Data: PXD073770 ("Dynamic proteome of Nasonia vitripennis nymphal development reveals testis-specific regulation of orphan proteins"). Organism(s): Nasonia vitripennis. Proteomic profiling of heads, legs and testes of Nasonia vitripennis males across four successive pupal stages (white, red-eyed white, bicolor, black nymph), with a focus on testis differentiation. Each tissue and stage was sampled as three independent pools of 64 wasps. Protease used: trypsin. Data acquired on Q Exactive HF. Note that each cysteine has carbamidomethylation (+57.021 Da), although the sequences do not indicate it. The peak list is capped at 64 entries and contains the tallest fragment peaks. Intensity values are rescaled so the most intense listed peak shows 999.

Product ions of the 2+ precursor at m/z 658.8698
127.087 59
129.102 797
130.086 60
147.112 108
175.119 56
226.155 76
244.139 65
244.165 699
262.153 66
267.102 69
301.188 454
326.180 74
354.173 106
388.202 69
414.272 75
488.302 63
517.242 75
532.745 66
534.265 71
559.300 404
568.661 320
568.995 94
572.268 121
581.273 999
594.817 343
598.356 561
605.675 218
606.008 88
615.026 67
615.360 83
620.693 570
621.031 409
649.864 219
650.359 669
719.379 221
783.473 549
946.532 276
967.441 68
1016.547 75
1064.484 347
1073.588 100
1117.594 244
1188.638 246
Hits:
* KAGNYGKPSIGPK [high]
PTMs: none
Molecular formula: C59H97N17O17
Monoisotopic mass: 1315.7248 Da
Bond coverage: 9 of 12
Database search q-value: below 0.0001
Protein: Transgelin (100123559, A0A7M7G979)
Measured neutral mass: 1315.725 Da
Residues the ladder does not order: G3-N4, G6-K7, P8-S9
Interpreted peaks: y(1)+ +K at 147.112 | y(2)+ +P at 244.165 | y(3)+ +G at 301.188 | y(4)+ +I at 414.272 | y(6)+ +PS at 598.356 | y(8)+ +GK at 783.473 | y(9)+ +Y at 946.532 | y(11)+ +GN at 1117.594 | y(11)++ at 559.300 | y(12)+ +A at 1188.638 | y(12)++ at 594.817 | b(5)+ at 534.265 | b(7)+ +GK at 719.379 | b(10)+ +PSI at 1016.547 | b(11)+ +G at 1073.588 | y(1)-H2O+ at 129.102 | y(1)-NH3+ at 130.086 | y(2)-H2O+ at 226.155 | b(4)-NH3+ at 354.173 | b(5)-NH3+ at 517.242 | precursor-H2O++ at 649.864 | precursor-NH3++ at 650.359